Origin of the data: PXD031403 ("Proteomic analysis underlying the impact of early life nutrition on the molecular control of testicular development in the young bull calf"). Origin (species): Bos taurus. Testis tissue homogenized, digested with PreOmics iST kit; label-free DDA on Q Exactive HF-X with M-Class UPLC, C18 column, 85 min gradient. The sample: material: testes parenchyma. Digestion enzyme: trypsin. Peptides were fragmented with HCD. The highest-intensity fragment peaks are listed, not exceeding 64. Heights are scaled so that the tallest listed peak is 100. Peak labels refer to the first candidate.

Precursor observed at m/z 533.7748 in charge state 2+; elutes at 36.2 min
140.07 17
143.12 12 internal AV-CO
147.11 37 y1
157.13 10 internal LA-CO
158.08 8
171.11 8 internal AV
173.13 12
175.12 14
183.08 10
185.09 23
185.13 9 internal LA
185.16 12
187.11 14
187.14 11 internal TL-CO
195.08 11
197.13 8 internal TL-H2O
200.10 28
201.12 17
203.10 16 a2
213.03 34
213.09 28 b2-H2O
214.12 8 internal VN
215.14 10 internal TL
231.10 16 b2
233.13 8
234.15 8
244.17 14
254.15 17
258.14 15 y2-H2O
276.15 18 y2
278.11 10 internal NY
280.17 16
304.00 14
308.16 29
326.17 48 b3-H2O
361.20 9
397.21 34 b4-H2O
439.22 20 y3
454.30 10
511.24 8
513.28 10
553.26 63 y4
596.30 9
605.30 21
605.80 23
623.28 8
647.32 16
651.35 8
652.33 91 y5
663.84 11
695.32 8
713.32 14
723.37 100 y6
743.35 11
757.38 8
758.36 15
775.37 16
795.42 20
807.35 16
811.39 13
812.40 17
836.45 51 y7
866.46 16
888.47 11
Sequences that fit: {"ETLAVNYEK": "99%"}
Modified residues: none | Elemental formula: C47H75N11O17 | Calculated mass: 1065.5342 Da | Precursor mass error: +0.8 ppm | Backbone bonds with an ion: 7 of 8 | Protein match: Coiled-coil domain containing 6 (CCDC6, F1N091) | Protein's organism: Bos taurus | Measured neutral mass: 1065.535 Da | Order not shown by the fragments: E1-T2